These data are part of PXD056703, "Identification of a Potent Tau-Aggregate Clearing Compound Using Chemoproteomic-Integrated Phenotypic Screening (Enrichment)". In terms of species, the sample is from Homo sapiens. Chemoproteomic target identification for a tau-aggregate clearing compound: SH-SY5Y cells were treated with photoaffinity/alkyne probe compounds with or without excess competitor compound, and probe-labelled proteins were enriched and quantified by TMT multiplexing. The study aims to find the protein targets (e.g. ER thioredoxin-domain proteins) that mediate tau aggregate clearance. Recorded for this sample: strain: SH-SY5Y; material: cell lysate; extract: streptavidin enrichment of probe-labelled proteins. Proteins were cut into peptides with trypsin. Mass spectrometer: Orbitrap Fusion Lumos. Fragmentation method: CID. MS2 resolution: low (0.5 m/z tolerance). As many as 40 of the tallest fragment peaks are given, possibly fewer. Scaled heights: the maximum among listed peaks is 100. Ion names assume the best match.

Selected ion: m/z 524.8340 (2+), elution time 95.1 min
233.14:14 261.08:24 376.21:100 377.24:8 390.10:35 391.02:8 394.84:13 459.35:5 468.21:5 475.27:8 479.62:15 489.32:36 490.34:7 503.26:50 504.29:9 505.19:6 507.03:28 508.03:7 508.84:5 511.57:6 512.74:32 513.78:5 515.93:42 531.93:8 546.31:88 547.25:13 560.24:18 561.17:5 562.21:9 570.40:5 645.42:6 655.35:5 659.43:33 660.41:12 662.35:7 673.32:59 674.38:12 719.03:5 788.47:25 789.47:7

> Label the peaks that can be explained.
233.14 -> a2, 261.08 -> b2, 376.21 -> y1, 377.24 -> y1 iso1, 390.10 -> b3, 391.02 -> b3 iso1, 394.84 -> y5^2, 468.21 -> y6^2, 475.27 -> a4, 489.32 -> y2, 490.34 -> y2 iso1, 503.26 -> b4, 504.29 -> b4 iso1, 515.93 -> prec-H2O^2, 546.31 -> y3, 547.25 -> y3 iso1, 560.24 -> b5, 561.17 -> b5 iso1, 645.42 -> a6, 655.35 -> b6-H2O, 659.43 -> y4, 660.41 -> y4 iso1, 673.32 -> b6, 674.38 -> b6 iso1, 788.47 -> y5, 789.47 -> y5 iso1

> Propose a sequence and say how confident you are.
IFELGLK(+229.16) - confident

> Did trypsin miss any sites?
No site was missed.

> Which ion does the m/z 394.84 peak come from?
Ion: y5^2. m/z: 394.84. Corresponds to the last 5 residues (ELGLK), charge 2+.

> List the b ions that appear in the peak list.
b2, b3, b4, b5 and b6.